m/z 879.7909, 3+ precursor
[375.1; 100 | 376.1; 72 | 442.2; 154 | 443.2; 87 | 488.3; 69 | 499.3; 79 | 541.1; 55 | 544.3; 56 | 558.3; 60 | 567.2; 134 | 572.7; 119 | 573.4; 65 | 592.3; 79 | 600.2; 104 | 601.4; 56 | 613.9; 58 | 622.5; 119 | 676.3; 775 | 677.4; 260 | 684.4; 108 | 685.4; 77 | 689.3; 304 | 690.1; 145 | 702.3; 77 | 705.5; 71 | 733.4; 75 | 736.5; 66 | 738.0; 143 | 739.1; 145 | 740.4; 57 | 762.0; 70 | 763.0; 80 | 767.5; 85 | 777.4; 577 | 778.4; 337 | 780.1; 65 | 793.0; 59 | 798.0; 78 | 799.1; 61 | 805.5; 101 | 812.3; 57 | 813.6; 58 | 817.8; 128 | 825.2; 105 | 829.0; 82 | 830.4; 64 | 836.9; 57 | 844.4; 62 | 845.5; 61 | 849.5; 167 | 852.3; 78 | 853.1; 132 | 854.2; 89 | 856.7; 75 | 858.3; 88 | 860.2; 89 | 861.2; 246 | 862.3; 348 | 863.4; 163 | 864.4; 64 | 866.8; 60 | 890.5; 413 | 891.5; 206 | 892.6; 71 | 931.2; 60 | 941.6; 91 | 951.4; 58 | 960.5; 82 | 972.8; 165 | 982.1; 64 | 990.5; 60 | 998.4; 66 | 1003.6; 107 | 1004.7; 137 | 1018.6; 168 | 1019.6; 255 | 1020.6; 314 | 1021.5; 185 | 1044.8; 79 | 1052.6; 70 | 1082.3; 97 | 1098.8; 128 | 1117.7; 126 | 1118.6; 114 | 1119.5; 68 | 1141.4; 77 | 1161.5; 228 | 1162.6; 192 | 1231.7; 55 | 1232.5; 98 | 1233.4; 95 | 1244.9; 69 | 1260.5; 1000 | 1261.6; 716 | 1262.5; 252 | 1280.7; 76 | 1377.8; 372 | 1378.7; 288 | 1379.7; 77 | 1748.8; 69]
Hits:
#1 VRDQQGQEGYVPYNILTPHPGLR (prob. 99%)
Chemical formula: C117H181N35O35
Theoretical neutral mass: 2636.3459 Da
Precursor error: +1.9 ppm
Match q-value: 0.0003
Observed mass: 2636.351 Da
Fragment matches: y4 at 442.2, b4 at 499.3, y6 at 676.3, y6 isotope at 677.4, b6 at 684.4, y12++ at 689.3, y13++ at 739.1, y7 at 777.4, y7 isotope at 778.4, b7 at 812.3, b14++ at 817.8, y8 at 890.5, y8 isotope at 891.5, b9 at 998.4, y9 at 1003.6, b19++ at 1098.8, y10 at 1117.7, b10 at 1161.5, b10 isotope at 1162.6, b22++ or a11 at 1232.5, b11 at 1260.5, b11 isotope at 1261.6, y11 at 1280.7, y12 at 1377.8, y12 isotope at 1378.7

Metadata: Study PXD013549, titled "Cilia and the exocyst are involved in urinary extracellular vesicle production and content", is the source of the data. The sample derives from Canis lupus familiaris. Sample details: strain: MDCK; material: extracellular vesicles from conditioned medium; medium: MEM with 5% exosome-depleted FBS; extract: ultracentrifugation pellet, tryptic digest. Peptides were generated by digestion with trypsin. The instrument was LTQ Orbitrap Elite. Fragments were measured at unit resolution, so match them within 0.5 m/z.